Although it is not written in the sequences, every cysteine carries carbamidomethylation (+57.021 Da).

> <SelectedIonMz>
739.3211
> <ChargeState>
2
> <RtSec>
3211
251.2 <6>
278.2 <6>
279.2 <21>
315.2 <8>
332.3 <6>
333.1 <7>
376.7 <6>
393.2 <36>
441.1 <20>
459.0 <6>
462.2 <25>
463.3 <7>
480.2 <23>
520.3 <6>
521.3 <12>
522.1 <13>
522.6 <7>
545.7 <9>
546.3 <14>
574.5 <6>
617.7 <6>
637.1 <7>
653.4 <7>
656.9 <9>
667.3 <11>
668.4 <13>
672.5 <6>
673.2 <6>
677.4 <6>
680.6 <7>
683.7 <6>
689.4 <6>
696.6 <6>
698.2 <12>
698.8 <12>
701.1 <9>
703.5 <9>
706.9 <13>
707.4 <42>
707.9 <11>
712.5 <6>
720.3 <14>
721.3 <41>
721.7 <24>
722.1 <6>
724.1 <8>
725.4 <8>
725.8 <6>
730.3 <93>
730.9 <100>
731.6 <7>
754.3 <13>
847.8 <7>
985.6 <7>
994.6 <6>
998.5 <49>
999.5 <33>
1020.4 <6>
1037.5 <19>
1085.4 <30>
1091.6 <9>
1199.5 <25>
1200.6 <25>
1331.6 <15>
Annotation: 730.3: parent-H2O++; 998.5: y8; 707.4: b6-NH3; 393.2: b3; 999.5: y8 isotope; 1085.4: y9; 1200.6: b10; 462.2: b4-H2O; 1199.5: y10; 480.2: b4; 279.2: b2; 441.1: y3; 1037.5: b9; 1331.6: b11; 754.3: y6; 667.3: y5; 656.9: y11++; 278.2: y2; 251.2: a2; 1020.4: b9-NH3
Potential peptides:
1. (fo)-HINSPM(ox)SPEYMK 80%

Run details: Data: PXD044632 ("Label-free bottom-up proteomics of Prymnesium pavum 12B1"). Biological source: Prymnesium parvum. Experimental condition: strain: 12B1; material: lyophilized cell pellet; extract: tryptic peptides (urea/SDS lysate). Cleaved with trypsin. Mass spectrometer: Orbitrap Fusion. Fragmentation method: CID. Fragment m/z values are accurate only to about 0.5.